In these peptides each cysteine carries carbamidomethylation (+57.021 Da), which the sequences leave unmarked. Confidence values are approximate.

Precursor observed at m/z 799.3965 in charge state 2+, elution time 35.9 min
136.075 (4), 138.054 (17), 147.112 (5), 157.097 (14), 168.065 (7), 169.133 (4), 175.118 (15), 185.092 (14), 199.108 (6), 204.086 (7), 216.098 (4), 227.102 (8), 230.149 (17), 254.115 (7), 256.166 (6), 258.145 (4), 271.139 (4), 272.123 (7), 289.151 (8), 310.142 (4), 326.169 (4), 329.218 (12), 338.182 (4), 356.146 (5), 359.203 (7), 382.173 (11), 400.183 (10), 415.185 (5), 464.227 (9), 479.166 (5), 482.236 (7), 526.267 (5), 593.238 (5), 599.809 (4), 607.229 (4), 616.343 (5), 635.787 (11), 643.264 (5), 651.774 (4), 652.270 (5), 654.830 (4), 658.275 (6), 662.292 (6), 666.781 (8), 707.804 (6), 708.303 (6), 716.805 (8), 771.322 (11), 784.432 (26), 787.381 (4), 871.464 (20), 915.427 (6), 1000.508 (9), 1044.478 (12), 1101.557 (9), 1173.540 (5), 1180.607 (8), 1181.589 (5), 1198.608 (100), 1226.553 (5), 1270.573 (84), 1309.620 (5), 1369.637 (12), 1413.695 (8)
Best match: SPSQPTESPAGSLPSR, 0.99
Modifications: none
Calculated monoisotopic mass: 1596.7744 Da
Bonds covered: 10 of 15
Protein match: Myc box-dependent-interacting protein 1 (BIN1, A0A6J2CNJ1)
Organism: Zalophus californianus
Precursor neutral mass: 1596.778 Da
Fragment assignments: 157.097 is a2, 175.118 is y1, 185.092 is b2, 199.108 is internal PT, 216.098 is internal SQ, 254.115 is b3-H2O, 258.145 is internal GSL, 272.123 is b3, 359.203 is y3, 382.173 is b4-H2O, 400.183 is b4, 415.185 is internal PTES, 599.809 is y12²⁺, 616.343 is y6, 654.830 is y13-H2O²⁺, 784.432 is y8, 871.464 is y9, 1000.508 is y10, 1101.557 is y11, 1180.607 is y12-H2O, 1181.589 is y12-NH3, 1198.608 is y12, 1413.695 is y14

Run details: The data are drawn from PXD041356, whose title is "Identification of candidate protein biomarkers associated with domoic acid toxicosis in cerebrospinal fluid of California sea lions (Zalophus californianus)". The specimen is from Zalophus californianus. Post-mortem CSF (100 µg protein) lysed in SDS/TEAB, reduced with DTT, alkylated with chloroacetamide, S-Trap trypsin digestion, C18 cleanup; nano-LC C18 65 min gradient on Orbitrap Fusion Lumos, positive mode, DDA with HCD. Protein digestion was performed with trypsin. These spectra were measured on Orbitrap Fusion Lumos.